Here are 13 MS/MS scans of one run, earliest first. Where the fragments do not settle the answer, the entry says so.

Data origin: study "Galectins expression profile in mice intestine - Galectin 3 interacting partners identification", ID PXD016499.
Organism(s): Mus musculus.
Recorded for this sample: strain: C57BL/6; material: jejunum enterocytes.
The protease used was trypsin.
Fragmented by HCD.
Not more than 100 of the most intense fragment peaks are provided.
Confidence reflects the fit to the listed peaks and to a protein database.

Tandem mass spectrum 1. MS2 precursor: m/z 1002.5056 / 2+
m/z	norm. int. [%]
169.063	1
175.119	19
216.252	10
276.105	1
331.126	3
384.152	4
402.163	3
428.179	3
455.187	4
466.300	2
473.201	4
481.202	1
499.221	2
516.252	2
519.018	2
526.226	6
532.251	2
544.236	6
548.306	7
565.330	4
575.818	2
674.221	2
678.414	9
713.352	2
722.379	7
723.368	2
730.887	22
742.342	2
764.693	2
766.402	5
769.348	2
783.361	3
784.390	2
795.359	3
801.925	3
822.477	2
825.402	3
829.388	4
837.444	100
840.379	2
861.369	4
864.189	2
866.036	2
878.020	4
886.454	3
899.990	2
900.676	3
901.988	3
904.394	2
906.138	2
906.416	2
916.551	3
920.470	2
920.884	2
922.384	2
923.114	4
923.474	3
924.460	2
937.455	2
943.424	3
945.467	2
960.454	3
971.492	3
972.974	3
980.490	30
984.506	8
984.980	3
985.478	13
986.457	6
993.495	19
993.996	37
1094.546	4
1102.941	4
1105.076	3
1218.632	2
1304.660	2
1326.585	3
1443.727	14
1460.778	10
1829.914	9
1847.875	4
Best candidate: TGGDAAAPGAAGTQAELPHRR - very high, 99%
Mods: none | Molecular formula: C82H134N30O29 | Precursor mass error: +1.7 ppm | Observed mass: 2002.997 Da
Annotation: y1 at 175.12, b4 at 331.13, b5-H2O at 384.15, b5 at 402.16, b6-H2O at 455.19, b6 at 473.20, b7-H2O at 526.23, b7 at 544.24, y4-NH3 at 548.31, y4 at 565.33, y5 at 678.41, y14-NH3++ at 722.38, y14++ at 730.89, y15++ at 766.40, b10 at 769.35, y16++ at 801.93, y17++ at 837.44, b11 at 840.38, y18-NH3++ at 886.45, y19++ at 923.47, precursor-H2O++ at 993.50, precursor-NH3++ at 994.00, y11-NH3 at 1218.63, b16 at 1326.59, y14-NH3 at 1443.73, y14 at 1460.78, b20 at 1829.91

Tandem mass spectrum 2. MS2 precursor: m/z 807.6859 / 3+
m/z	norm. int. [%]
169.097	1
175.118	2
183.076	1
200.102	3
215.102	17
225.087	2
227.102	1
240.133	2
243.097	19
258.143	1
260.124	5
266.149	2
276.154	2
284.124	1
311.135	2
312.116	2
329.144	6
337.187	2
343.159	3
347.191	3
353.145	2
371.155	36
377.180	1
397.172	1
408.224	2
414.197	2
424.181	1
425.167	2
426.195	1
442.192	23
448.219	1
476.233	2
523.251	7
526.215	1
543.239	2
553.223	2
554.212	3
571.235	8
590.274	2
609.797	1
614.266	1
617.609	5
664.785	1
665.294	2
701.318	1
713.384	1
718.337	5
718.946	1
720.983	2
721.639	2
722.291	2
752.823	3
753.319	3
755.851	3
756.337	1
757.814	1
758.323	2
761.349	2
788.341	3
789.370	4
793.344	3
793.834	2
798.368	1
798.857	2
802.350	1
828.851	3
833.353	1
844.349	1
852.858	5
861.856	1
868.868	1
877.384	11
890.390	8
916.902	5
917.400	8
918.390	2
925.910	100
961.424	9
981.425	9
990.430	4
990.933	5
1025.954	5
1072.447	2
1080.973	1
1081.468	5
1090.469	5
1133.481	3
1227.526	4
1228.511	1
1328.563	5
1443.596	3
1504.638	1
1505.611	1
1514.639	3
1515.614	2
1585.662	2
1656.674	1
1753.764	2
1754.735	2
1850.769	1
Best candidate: (+26)-SEQAEPPAAADTHEAGDQNEAEK - moderate, 80%
Observed mass: 2420.036 Da
Annotation: internal PA at 169.10, internal QA at 200.10, a2 at 215.10, b2-H2O at 225.09, internal EP at 227.10, internal PAA at 240.13, b2 at 243.10, y2-H2O at 258.14, internal PPA at 266.15, y2 at 276.15, internal EQA-H2O at 311.14, internal EQA at 329.14, internal PPAA at 337.19, a3 at 343.16, y3 at 347.19, b3-H2O at 353.15, b3 at 371.16, internal PPAAA at 408.22, a4 at 414.20, b4-H2O at 424.18, b4-NH3 at 425.17, internal QAEP at 426.20, b4 at 442.19, y4 at 476.23, internal PPAAAD at 523.25, a5 at 543.24, b5-H2O at 553.22, b5-NH3 at 554.21, b5 at 571.24, y5 at 590.27, y11++ at 614.27, y12++ at 664.79, y6-NH3 at 701.32, y6 at 718.34, y13++ at 722.29, y14++ at 757.81, y14++ isotope at 758.32, y15++ at 793.34, y16++ at 828.85, y7 at 833.35, y17-NH3++ at 868.87, y17++ at 877.38, y8 at 890.39, y18-H2O++ at 916.90, y18-NH3++ at 917.40, y18++ at 925.91, y9 at 961.42, y19-H2O++ at 981.43, y19++ at 990.43, y19++ isotope at 990.93, y20++ at 1025.95, y10-H2O at 1072.45, y21-H2O++ at 1080.97, y21-NH3++ at 1081.47, y10 at 1090.47, y11 at 1227.53, y12 at 1328.56, y13 at 1443.60, y14 at 1514.64, y15 at 1585.66, y17 at 1753.76

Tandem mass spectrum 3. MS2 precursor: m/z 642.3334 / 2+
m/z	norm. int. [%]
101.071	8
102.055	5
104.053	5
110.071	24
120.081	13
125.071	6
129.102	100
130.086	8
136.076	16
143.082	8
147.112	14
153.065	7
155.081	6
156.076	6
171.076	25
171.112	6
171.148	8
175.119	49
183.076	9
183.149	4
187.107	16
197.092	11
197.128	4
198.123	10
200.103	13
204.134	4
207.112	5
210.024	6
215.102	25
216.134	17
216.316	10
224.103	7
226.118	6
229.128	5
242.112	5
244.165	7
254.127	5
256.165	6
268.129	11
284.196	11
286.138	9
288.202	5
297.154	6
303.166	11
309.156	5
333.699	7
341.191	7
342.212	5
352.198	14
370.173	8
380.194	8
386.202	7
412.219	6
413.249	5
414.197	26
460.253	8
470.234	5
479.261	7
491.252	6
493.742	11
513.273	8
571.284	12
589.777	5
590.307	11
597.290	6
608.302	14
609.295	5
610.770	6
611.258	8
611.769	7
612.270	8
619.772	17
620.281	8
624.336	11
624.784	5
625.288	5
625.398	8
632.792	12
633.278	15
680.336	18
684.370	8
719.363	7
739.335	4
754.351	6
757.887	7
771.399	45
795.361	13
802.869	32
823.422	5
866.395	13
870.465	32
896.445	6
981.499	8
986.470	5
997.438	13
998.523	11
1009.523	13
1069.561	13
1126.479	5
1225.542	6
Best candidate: (+26)-TSAQVSLTEGHK - high, 85%
Mods: an acetaldehyde adduct on the N-terminus | Precursor mass error: +0.4 ppm | Observed mass: 1282.652 Da
Annotation: imm(Q) at 101.07, imm(E) at 102.06, imm(H) at 110.07, y1-H2O at 129.10, y1-NH3 at 130.09, y1 at 147.11, a2 at 187.11, b2-H2O at 197.09, b2 at 215.10, b3-H2O at 268.13, b3 at 286.14, y3 at 341.19, y7++ at 386.20, b4 at 414.20, y4 at 470.23, y9-NH3++ at 491.25, y5 at 571.28, y6 at 684.37, y7 at 771.40, y8 at 870.47, y9-NH3 at 981.50, y9 at 998.52, y10 at 1069.56

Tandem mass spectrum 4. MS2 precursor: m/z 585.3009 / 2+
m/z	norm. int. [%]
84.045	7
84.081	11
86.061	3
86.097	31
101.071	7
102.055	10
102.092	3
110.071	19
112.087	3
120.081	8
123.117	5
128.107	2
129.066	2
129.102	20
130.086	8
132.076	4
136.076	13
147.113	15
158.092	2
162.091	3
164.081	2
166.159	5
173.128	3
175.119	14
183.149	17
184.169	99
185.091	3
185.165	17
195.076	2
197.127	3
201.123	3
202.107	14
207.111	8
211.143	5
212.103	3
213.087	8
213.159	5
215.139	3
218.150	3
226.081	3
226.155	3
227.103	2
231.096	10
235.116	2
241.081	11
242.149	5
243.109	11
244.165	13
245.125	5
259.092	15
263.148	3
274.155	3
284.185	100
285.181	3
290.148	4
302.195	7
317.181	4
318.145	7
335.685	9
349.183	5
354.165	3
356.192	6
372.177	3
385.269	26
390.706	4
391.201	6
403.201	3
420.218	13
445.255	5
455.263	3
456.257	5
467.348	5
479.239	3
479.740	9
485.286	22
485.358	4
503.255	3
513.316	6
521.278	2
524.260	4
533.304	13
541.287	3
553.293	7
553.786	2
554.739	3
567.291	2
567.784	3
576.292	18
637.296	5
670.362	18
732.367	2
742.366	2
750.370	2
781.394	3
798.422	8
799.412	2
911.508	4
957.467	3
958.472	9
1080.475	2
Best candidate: (ac)-SELQHLASSR - high, 85%
Mods: acetylation on the N-terminus | Molecular formula: C48H80N16O18 | Precursor mass error: +3.1 ppm | Observed mass: 1168.587 Da
Annotation: imm(E-H2O) at 84.05, imm(L/I) at 86.10, imm(Q) at 101.07, a1 at 102.06, imm(H) at 110.07, imm(R-NH3) at 112.09, y1-NH3 at 158.09, y1 at 175.12, a2 at 231.10, b2-H2O at 241.08, y2-NH3 at 245.13, b2 at 259.09, y6++ at 335.69, y3 at 349.18, b3-H2O at 354.17, b3 at 372.18, y7-H2O++ at 390.71, y7-NH3++ at 391.20, y4 at 420.22, y8++ at 456.26, y5 at 533.30, precursor-H2O++ at 576.29, b5 at 637.30, y6 at 670.36, b6-H2O at 732.37, y7-NH3 at 781.39, y7 at 798.42, y8 at 911.51

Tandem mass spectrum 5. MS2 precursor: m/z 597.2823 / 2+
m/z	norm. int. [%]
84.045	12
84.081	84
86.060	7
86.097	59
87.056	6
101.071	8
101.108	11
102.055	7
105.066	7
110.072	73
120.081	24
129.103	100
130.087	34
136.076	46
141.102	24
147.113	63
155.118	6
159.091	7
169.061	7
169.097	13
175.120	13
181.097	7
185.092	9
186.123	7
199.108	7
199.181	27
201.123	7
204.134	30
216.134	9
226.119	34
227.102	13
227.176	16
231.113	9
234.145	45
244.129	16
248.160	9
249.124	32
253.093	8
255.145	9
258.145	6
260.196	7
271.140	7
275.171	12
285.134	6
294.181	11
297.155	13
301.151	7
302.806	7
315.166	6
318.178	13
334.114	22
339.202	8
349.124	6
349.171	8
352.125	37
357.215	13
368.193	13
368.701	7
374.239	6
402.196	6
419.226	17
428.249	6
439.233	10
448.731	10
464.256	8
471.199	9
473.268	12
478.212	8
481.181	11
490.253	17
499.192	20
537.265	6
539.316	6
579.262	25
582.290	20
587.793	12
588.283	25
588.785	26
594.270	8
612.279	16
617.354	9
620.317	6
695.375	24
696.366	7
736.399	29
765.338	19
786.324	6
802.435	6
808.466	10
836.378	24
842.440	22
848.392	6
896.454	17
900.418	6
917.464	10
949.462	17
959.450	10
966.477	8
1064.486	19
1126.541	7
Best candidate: (ac)-GDHFLYTNGK - high, 85%
Mods: acetylation on the N-terminus | Molecular formula: C54H76N14O17 | Precursor mass error: -1.0 ppm | Observed mass: 1192.550 Da
Annotation: imm(K-NH3) at 84.08, imm(L/I) at 86.10, imm(N) at 87.06, imm(K) at 101.11, imm(H) at 110.07, imm(F) at 120.08, y1-H2O at 129.10, y1-NH3 at 130.09, imm(Y) at 136.08, y1 at 147.11, y2-H2O at 186.12, y2 at 204.13, y3-NH3 at 301.15, y3 at 318.18, b3-H2O at 334.11, b3 at 352.13, y4-NH3 at 402.20, y4 at 419.23, a4 at 471.20, b4-H2O at 481.18, y8++ at 490.25, b4 at 499.19, y5 at 582.29, precursor-H2O++ at 588.28, precursor-H2O++ isotope at 588.79, b5-H2O at 594.27, b5 at 612.28, y6 at 695.38, y7 at 842.44

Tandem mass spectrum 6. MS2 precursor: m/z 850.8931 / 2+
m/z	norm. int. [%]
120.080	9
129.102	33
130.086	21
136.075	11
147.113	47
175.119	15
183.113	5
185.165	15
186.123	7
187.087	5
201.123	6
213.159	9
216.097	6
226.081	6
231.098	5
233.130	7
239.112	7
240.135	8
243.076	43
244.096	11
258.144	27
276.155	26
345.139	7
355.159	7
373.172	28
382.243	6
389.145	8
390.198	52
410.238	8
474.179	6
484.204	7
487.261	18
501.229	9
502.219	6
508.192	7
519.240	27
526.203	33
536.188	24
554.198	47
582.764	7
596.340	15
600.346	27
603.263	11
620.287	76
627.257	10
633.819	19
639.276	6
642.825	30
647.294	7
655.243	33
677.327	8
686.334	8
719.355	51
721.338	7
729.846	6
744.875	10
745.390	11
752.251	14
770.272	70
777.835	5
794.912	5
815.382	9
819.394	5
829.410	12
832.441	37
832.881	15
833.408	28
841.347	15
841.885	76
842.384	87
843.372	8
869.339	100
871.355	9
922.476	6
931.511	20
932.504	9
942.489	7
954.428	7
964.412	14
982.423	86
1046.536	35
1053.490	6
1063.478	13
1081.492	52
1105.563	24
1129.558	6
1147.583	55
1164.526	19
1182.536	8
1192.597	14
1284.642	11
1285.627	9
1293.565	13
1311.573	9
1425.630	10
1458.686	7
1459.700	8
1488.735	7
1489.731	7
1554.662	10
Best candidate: no confident match
Observed mass: 1699.772 Da

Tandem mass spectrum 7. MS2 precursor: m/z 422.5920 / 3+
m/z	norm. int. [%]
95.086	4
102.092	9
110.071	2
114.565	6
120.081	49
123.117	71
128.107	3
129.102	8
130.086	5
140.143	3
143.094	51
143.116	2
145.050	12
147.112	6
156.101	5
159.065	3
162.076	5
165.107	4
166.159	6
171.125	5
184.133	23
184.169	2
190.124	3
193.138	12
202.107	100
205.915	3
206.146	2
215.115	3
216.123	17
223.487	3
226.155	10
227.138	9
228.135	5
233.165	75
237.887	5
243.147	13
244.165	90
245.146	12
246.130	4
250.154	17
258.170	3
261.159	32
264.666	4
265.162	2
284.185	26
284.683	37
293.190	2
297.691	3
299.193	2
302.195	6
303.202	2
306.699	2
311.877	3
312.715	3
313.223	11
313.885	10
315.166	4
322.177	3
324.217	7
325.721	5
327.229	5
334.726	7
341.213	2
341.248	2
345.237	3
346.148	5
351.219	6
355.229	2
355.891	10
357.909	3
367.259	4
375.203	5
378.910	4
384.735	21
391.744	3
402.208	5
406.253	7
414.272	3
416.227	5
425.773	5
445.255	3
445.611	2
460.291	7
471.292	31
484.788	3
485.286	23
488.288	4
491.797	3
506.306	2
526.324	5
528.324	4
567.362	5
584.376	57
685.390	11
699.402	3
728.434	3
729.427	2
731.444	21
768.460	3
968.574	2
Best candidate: (cam)-LGINLLGGPLGGK - very low, 30%
Observed mass: 1264.754 Da
Annotation: y1-H2O at 129.10, y1-NH3 at 130.09, a1 at 143.12, y1 at 147.11, b2 at 228.14, y3-H2O at 243.15, y3 at 261.16, y6++ at 264.67, a3 at 313.22, b3 at 341.21, y9++ at 406.25, y5 at 471.29, y6 at 528.32

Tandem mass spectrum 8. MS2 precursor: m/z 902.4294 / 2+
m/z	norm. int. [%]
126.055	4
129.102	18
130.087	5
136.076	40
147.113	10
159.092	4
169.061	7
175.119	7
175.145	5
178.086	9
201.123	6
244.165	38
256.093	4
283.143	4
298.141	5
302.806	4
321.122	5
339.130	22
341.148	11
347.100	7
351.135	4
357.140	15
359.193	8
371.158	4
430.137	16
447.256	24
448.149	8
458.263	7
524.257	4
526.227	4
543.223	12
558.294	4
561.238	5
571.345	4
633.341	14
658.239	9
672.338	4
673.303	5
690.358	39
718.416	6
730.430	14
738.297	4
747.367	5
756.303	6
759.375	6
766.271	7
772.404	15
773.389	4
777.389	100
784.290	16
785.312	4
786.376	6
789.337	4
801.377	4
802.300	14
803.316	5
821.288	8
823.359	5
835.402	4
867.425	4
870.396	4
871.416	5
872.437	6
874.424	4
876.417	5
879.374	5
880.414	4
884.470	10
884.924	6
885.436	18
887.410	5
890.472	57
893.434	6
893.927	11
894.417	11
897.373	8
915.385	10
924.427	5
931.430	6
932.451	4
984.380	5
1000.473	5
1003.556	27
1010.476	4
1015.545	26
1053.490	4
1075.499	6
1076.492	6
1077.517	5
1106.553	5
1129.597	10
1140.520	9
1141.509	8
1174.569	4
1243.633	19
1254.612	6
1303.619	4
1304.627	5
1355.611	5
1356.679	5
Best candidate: (ac)-SGC(cam)TINNPAEFIVDPK - high, 85%
Mods: acetylation on the N-terminus and carbamidomethylation on C3 | Molecular formula: C78H122N20O27S | Precursor mass error: -3.7 ppm | Observed mass: 1802.844 Da
Annotation: y1-H2O at 129.10, y1-NH3 at 130.09, y1 at 147.11, b2-H2O at 169.06, y2 at 244.17, internal NPA at 283.14, internal PAE at 298.14, b3 at 347.10, y3 at 359.19, b4-H2O at 430.14, b4 at 448.15, y4 at 458.26, b5-H2O at 543.22, internal PAEFI at 558.29, b5 at 561.24, y5 at 571.35, y6 at 718.42, precursor-H2O++ at 893.43, precursor-NH3++ at 893.93, y9 at 1015.55, y10 at 1129.60, y11 at 1243.63

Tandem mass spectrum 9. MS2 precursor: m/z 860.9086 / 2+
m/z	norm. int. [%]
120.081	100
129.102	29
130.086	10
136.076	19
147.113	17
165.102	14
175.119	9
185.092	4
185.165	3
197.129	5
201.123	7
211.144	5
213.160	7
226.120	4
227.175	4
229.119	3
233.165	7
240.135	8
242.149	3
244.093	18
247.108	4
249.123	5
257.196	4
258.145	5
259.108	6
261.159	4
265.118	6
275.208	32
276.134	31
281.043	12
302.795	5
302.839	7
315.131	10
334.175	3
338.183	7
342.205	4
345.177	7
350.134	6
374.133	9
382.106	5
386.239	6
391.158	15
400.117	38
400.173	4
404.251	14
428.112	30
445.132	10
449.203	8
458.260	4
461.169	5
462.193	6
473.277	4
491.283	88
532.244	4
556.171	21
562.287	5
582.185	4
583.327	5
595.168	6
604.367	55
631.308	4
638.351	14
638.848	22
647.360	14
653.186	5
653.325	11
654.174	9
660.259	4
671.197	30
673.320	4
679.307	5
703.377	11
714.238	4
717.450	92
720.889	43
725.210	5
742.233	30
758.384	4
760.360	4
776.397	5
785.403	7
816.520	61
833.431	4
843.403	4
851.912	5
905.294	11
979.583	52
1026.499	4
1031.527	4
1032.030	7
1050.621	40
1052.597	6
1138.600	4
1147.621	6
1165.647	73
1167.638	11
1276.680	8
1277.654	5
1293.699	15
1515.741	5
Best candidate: C(triox)EFQDAYVLLSEKK - high, 90%
Mods: trioxidation on C1 | Molecular formula: C75H117N17O27S | Precursor mass error: +0.1 ppm | Observed mass: 1719.803 Da
Annotation: imm(F) at 120.08, y1-H2O at 129.10, y1-NH3 at 130.09, imm(Y) at 136.08, y1 at 147.11, internal VL-CO at 185.17, internal LS at 201.12, internal VL at 213.16, internal LL at 227.18, internal EK-H2O at 240.14, internal QD at 244.09, y2-H2O at 257.20, internal EK at 258.15, y2 at 275.21, internal FQ at 276.13, b2 at 281.04, internal QDA at 315.13, internal AYV at 334.18, internal SEK at 345.18, internal DAY at 350.13, y3-H2O at 386.24, a3 at 400.12, y3 at 404.25, b3 at 428.11, internal DAYV at 449.20, internal LSEK at 458.26, y4-H2O at 473.28, y4 at 491.28, b4 at 556.17, y10++ at 583.33, y5 at 604.37, y11-H2O++ at 638.35, y11-NH3++ at 638.85, y11++ at 647.36, b5-H2O at 653.19, b5-NH3 at 654.17, b5 at 671.20, a6 at 714.24, y6 at 717.45, y12++ at 720.89, b6-NH3 at 725.21, b6 at 742.23, y7 at 816.52, b7 at 905.29, y8 at 979.58, y9 at 1050.62, y10 at 1165.65, y11-NH3 at 1276.68, y11 at 1293.70

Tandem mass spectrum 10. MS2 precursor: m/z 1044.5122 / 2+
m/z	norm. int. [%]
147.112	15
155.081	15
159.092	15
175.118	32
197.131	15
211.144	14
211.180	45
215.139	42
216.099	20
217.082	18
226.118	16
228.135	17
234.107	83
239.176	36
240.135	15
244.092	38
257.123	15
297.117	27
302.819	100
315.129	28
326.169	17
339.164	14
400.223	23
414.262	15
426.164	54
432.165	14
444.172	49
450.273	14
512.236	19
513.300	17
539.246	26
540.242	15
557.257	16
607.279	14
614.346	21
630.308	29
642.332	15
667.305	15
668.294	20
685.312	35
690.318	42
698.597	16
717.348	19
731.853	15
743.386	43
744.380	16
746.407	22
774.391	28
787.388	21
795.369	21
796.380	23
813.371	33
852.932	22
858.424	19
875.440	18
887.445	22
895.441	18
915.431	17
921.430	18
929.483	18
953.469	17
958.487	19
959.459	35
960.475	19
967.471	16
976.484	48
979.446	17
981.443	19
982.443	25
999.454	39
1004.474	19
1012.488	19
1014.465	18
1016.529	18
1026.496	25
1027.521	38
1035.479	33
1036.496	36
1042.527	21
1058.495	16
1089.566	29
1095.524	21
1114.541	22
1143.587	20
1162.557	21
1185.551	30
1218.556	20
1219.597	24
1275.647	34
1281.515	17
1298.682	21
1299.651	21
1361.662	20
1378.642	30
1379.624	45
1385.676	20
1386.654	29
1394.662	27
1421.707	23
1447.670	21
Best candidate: EANELQQWITEKEAALTN - very high, 99%
Mods: none | Molecular formula: C90H142N24O33 | Precursor mass error: -3.5 ppm | Observed mass: 2087.010 Da
Annotation: imm(W) at 159.09, y2-H2O at 216.10, y2-NH3 at 217.08, y2 at 234.11, b3-H2O at 297.12, b3 at 315.13, y4-H2O at 400.22, b4-H2O at 426.16, b4 at 444.17, b5-H2O at 539.25, b5 at 557.26, b6-H2O at 667.31, b6-NH3 at 668.29, b6 at 685.31, y7 at 746.41, b7-H2O at 795.37, b7 at 813.37, y8-NH3 at 858.42, y8 at 875.44, y15++ at 887.45, y9-H2O at 958.49, y9-NH3 at 959.46, y9 at 976.48, b8-H2O at 981.44, b8-NH3 at 982.44, b8 at 999.45, y10 at 1089.57, b9-NH3 at 1095.52, y11 at 1275.65

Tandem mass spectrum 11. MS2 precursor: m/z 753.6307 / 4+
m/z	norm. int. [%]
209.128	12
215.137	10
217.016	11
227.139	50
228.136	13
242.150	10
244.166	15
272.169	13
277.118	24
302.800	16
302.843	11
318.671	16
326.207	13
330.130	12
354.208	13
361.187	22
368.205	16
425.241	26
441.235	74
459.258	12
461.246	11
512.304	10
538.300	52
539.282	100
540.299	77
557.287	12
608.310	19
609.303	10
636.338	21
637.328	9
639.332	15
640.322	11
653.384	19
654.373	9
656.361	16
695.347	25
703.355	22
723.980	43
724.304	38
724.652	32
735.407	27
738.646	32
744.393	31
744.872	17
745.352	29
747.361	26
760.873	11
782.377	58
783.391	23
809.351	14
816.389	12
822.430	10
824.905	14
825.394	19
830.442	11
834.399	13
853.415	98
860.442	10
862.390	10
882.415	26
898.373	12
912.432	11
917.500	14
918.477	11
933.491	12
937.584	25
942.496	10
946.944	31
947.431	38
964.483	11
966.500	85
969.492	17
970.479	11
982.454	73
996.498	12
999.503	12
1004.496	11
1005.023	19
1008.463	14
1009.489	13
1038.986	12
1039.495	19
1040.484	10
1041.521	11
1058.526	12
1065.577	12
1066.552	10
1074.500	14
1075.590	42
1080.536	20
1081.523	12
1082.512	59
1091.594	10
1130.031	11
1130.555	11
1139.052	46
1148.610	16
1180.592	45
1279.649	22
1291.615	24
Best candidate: (+26)-LGIDNPVLSLAEDQDQSDPWNLHRPR - moderate, 75%
Observed mass: 3010.494 Da
Annotation: y2 at 272.17, b4 at 425.24, y8++ at 538.30, b5 at 539.28, b6 at 636.34, y10++ at 639.33, y11++ at 703.36, b7 at 735.41, y12++ at 760.87, y13-NH3++ at 816.39, y13++ at 824.91, y14++ at 882.42, b9-H2O at 917.50, b9-NH3 at 918.48, y15++ at 946.94, y16++ at 982.45, y17++ at 1038.99, y17++ isotope at 1039.50, y8 at 1075.59, y18++ at 1082.51, y19-H2O++ at 1130.03, y19-NH3++ at 1130.56, y19++ at 1139.05

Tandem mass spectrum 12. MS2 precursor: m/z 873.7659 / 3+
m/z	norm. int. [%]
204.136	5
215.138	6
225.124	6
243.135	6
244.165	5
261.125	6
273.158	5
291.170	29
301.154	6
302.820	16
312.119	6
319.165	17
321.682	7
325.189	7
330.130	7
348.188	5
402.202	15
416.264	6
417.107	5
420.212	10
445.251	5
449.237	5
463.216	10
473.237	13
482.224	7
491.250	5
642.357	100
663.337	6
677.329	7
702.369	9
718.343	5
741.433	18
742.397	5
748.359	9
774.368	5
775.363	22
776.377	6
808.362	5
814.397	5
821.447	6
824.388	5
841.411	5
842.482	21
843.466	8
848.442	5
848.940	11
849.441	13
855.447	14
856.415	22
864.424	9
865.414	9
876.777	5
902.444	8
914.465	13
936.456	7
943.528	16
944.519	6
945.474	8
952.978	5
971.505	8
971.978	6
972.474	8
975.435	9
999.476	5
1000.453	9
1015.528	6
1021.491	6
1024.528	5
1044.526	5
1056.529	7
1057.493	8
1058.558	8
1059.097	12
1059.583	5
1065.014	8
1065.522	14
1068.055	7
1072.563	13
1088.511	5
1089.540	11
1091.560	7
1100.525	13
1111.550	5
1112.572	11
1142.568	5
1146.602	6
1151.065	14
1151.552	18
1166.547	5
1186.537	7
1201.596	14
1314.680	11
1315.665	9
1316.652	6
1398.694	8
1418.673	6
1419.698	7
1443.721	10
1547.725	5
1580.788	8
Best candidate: (ac)-LYTAWAYQHELEETTVPEIQR - moderate, 70%
Observed mass: 2618.276 Da
Annotation: internal EL-CO at 215.14, internal EL-H2O at 225.12, internal EL at 243.14, y4++ at 273.16, a2 at 291.17, b2-H2O at 301.15, b2 at 319.17, y5++ at 321.68, b3-H2O at 402.20, y3 at 416.26, b3 at 420.21, b4-H2O at 473.24, b4 at 491.25, y5 at 642.36, b5 at 677.33, y6 at 741.43, b6 at 748.36, b12++ at 774.37, y7 at 842.48, y15++ at 936.46, y8 at 943.53, y16++ at 971.98, y16++ isotope at 972.47, b8-H2O at 1021.49, y17++ at 1065.01, y17++ isotope at 1065.52, y9 at 1072.56, y18++ at 1100.53, y19-NH3++ at 1142.57, y19++ at 1151.07, y10 at 1201.60, y11 at 1314.68, b11 at 1418.67, y12 at 1443.72, b12 at 1547.73, y13 at 1580.79

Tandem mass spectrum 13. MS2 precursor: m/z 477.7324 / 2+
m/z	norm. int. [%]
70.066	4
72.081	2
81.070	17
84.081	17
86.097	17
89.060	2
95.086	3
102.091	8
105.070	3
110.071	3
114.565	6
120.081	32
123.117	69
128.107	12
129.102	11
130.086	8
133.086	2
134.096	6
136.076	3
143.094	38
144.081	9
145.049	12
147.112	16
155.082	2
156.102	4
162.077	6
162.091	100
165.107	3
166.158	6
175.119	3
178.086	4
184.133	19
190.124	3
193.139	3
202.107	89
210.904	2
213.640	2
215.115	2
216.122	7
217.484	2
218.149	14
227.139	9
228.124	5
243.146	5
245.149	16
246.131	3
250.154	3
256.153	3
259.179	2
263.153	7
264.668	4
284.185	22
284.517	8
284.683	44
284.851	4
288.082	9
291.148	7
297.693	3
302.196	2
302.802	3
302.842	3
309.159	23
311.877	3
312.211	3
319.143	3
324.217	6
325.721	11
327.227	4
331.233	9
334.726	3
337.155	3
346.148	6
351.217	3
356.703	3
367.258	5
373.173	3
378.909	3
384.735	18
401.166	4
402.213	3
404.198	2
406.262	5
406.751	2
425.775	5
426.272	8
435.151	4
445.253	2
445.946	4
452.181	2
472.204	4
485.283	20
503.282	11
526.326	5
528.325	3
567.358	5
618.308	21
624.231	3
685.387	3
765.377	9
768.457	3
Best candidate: (ac)-FFDGDLAK - moderate, 75%
Observed mass: 953.450 Da
Annotation: imm(K-NH3) at 84.08, imm(L/I) at 86.10, imm(F) at 120.08, y1-H2O at 129.10, y1-NH3 at 130.09, y1 at 147.11, a1 at 162.09, y2 at 218.15, internal DGD at 288.08, a2 at 309.16, b2-H2O at 319.14, y3 at 331.23, b2 at 337.16, internal DGDL at 401.17, internal FDGD at 435.15, b3 at 452.18, y5 at 503.28, y6 at 618.31, b5 at 624.23, y7 at 765.38